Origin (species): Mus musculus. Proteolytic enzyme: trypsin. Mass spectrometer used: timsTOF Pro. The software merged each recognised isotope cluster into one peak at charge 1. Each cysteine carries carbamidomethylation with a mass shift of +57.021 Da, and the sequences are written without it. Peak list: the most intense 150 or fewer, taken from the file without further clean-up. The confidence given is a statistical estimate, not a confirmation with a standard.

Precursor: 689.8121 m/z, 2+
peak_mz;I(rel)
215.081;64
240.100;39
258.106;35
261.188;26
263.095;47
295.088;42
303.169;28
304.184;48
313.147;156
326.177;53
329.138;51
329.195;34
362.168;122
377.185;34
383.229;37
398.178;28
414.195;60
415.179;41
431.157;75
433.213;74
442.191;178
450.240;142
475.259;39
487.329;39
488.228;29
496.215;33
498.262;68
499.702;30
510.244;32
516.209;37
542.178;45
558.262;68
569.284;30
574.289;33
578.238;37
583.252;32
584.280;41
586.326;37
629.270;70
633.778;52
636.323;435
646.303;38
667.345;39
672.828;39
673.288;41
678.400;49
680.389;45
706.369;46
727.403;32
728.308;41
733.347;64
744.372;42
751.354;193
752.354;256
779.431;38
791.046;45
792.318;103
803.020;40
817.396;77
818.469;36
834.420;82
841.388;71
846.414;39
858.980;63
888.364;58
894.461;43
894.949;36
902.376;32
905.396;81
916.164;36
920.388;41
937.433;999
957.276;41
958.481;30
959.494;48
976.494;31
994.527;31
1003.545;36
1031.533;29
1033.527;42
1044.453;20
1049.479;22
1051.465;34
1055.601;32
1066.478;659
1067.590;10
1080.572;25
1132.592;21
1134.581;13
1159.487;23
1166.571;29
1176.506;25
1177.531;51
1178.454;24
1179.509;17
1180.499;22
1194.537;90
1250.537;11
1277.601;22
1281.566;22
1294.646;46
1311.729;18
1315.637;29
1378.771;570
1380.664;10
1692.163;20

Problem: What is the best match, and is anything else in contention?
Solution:
1. [Acetyl]-AAQEWDWFQR (confidence 99%)

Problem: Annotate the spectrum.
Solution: y3 at 450.240, y4 at 636.323, y5 at 751.354, y6 at 937.433, y7 at 1066.478, y8 at 1194.537, b3 at 313.147, b4 at 442.191, y3-NH3 at 433.213, y5-H2O at 733.347, y6-NH3 at 920.388, y8-H2O at 1176.506, a4 at 414.195, int QE at 258.106, int EWD at 431.157

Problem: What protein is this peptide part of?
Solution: Calmin (Clmn, Q8C5W0), residues 2 to 11.